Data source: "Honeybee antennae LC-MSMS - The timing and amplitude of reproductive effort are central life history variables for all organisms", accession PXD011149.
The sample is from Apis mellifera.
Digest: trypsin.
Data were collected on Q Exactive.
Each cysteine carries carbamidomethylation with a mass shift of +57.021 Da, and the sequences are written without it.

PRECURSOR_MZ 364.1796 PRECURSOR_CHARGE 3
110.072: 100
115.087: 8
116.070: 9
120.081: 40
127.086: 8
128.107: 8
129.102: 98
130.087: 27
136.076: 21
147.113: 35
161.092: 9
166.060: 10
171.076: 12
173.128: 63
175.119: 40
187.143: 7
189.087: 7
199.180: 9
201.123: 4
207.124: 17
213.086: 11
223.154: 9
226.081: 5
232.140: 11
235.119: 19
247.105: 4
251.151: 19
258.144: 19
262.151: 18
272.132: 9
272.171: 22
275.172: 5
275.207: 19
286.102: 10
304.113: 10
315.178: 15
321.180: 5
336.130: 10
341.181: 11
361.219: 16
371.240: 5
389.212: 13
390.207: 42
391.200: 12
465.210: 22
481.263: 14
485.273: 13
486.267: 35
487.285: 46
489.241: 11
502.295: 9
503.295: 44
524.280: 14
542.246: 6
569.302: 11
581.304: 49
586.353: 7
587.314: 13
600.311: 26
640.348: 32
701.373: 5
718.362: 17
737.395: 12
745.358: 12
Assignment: KDEHGYVSR
Estimated confidence: 99%
PTMs: none | Elemental formula: C46H71N15O16 | Calculated monoisotopic mass: 1089.5203 Da | Precursor mass error: -3.1 ppm | Matched intensity: 22% | Bond coverage: 6 of 8 | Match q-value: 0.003 | From protein: Protein lethal(2)essential for life (412197, A0A7M7R5L1) | Location: 109-117 | Protein's organism: Apis mellifera | Neutral mass: 1089.517 Da | Order not shown by the fragments: K1-E3
Fragment annotation:
110.072: 100 <H immonium>
115.087: 8 <unassigned>
116.070: 9 <unassigned>
120.081: 40 <unassigned>
127.086: 8 <unassigned>
128.107: 8 <unassigned>
129.102: 98 <unassigned>
130.087: 27 <unassigned>
136.076: 21 <Y immonium>
147.113: 35 <unassigned>
161.092: 9 <unassigned>
166.060: 10 <unassigned>
171.076: 12 <unassigned>
173.128: 63 <unassigned>
175.119: 40 <y1>
187.143: 7 <unassigned>
189.087: 7 <unassigned>
199.180: 9 <unassigned>
201.123: 4 <unassigned>
207.124: 17 <unassigned>
213.086: 11 <unassigned>
223.154: 9 <unassigned>
226.081: 5 <unassigned>
232.140: 11 <unassigned>
235.119: 19 <unassigned>
247.105: 4 <b4-NH3(2+)>
251.151: 19 <unassigned>
258.144: 19 <unassigned>
262.151: 18 <y2>
272.132: 9 <unassigned>
272.171: 22 <unassigned>
275.172: 5 <unassigned>
275.207: 19 <unassigned>
286.102: 10 <unassigned>
304.113: 10 <unassigned>
315.178: 15 <unassigned>
321.180: 5 <unassigned>
336.130: 10 <unassigned>
341.181: 11 <unassigned>
361.219: 16 <y3>
371.240: 5 <unassigned>
389.212: 13 <unassigned>
390.207: 42 <unassigned>
391.200: 12 <unassigned>
465.210: 22 <unassigned>
481.263: 14 <unassigned>
485.273: 13 <unassigned>
486.267: 35 <unassigned>
487.285: 46 <unassigned>
489.241: 11 <unassigned>
502.295: 9 <unassigned>
503.295: 44 <unassigned>
524.280: 14 <y4>
542.246: 6 <unassigned>
569.302: 11 <unassigned>
581.304: 49 <y5>
586.353: 7 <unassigned>
587.314: 13 <unassigned>
600.311: 26 <unassigned>
640.348: 32 <unassigned>
701.373: 5 <unassigned>
718.362: 17 <y6>
737.395: 12 <unassigned>
745.358: 12 <unassigned>